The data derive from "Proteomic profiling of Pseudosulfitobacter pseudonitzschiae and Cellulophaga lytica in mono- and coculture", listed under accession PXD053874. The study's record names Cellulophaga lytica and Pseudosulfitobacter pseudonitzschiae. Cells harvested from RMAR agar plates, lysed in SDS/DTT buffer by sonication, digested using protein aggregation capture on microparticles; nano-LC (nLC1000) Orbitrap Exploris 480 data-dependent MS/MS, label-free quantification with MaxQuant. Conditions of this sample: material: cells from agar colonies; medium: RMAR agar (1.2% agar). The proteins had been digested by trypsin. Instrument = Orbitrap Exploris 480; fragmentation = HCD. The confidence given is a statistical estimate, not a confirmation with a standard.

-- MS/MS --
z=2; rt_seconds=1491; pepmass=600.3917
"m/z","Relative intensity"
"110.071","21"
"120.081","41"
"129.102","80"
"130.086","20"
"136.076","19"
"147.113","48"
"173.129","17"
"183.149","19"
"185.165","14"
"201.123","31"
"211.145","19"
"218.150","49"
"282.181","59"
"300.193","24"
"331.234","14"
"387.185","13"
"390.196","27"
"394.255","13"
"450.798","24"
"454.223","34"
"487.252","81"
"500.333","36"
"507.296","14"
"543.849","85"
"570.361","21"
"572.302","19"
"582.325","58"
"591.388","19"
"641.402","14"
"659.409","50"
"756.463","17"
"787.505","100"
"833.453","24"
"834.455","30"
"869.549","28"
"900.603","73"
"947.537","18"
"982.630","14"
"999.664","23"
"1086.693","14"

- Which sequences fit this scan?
  LSVIKNTLLAK 0.99

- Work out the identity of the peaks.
  787.505 → y7
543.849 → y10++
129.102 → y1-H2O
282.181 → b3-H2O
659.409 → y6
218.150 → y2
147.113 → y1
500.333 → y9++
201.123 → b2
869.549 → b8
450.798 → y8++
300.193 → b3
999.664 → y9
130.086 → y1-NH3
591.388 → precursor-H2O++
756.463 → b7
173.129 → a2
641.402 → y6-H2O
331.234 → y3
1086.693 → y10
982.630 → b9
394.255 → y7++

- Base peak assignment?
  It is y7 at m/z 787.505: the last 7 residues (KNTLLAK), charge 1+.

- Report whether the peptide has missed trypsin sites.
  1 found, after K5.

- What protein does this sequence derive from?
  Large ribosomal subunit protein uL10 (rplJ, F0RA32, Cellulophaga lytica), residues 50 to 60.

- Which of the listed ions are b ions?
  b2, b3, b7, b8 and b9.